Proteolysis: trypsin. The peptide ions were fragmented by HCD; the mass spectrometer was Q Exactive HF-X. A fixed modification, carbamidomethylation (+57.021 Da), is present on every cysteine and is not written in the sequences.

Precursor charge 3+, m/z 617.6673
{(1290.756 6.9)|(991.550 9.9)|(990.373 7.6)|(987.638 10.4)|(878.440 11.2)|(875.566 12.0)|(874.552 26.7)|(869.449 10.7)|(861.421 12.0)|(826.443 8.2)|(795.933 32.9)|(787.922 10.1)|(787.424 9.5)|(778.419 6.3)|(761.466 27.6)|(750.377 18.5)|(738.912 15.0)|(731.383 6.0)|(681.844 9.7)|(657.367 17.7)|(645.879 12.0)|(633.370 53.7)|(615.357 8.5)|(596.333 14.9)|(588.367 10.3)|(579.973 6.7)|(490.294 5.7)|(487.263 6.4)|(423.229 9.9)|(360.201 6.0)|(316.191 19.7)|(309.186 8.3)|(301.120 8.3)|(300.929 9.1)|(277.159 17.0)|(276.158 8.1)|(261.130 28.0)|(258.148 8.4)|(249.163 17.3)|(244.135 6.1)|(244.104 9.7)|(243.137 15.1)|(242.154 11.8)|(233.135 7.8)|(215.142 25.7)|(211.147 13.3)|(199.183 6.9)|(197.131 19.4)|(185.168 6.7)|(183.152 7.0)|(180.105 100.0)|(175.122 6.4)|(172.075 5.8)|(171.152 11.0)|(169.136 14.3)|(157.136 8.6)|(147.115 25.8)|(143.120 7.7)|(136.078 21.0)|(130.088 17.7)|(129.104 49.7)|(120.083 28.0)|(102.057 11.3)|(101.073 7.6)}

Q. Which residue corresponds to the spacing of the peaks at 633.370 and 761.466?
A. The gap comes to 128.096. The residue that fits is lysine (K), residue mass 128.095.

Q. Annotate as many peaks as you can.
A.
y1	147.12
y2	276.16
y3	423.23
y5	633.37
y6	761.47
y7	874.55
y8	987.64
y10^2	588.37
y11	1290.76
y11^2	645.88
y13^2	738.91
y14^2	795.93
y15^2	869.45
y15^3	579.97
b2	261.13
y1-H2O	129.10
y1-NH3	130.09
y2-H2O	258.15
y5-H2O	615.36
y14-NH3^2	787.42
b2-CH4SO	197.13
a2	233.14
parent-CH4SO^3	596.33
int NGE	301.12
int PLFE	487.26
immonium E	102.06
immonium F	120.08
y14-NH3^2+i	787.92

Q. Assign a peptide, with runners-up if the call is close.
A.
- LM[+15.9949]NGEDSTIIKPLFEK, probability 99%